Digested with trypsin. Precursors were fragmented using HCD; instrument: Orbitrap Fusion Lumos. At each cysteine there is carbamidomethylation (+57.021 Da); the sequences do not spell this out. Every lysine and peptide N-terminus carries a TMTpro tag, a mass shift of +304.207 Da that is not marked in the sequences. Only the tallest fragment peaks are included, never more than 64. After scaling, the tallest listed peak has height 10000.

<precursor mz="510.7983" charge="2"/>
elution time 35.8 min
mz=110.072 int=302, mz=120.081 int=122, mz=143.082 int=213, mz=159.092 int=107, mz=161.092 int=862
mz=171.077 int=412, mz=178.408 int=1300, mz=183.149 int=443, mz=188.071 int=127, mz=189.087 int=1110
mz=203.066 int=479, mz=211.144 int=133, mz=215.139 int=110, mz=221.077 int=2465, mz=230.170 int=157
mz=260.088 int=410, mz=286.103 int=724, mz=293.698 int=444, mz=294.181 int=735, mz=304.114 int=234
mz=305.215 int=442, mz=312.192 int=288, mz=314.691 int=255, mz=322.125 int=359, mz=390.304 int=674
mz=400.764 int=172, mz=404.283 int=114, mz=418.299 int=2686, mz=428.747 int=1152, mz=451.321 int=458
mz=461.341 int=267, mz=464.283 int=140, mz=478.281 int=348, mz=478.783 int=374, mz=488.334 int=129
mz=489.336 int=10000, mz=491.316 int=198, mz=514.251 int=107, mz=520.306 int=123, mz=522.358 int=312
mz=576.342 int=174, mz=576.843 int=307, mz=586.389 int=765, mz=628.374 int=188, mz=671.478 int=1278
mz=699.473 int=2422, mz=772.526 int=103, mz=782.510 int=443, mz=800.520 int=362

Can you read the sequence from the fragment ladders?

In neutral form, the 2+ precursor at m/z 510.7983 has a mass of 1019.582 Da.

b series, read from the N-terminus, starting from a proton (1.007):
b1 418.299: +417.292 = L/I with the terminal +304.21
b2 489.336: +71.037 = A
b3 586.389: +97.053 = P
b4 699.473: +113.084 = L/I
b5 800.520: +101.047 = T
From the last b ion to the whole peptide (MH+, less water): 202.06 = possibly A + M, or D + S (order not shown)

What the steps support is LAPLT<gap 202.06>; they leave the rest open. Each L may be isoleucine.

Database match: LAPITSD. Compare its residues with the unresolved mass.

202.06 = SD (calculated 202.059)
The peptide's calculated mass is 1019.582 Da.

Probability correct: 0.98
Ion assignments:
y2: 221.08
y3: 322.13
b1: 418.30
b2: 489.34
b3: 586.39
b4: 699.47
b5: 800.52
y2-H2O: 203.07
y3-H2O: 304.11
y5-H2O: 514.25
b5-H2O: 782.51
a1: 390.30
a2: 461.34
a4: 671.48
a5: 772.53
internal TS-CO: 161.09
internal TS-H2O: 171.08
internal PI-CO: 183.15
internal TS: 189.09
internal PI: 211.14
internal IT: 215.14
internal PIT-H2O: 294.18
internal PIT: 312.19
intact tag: 305.22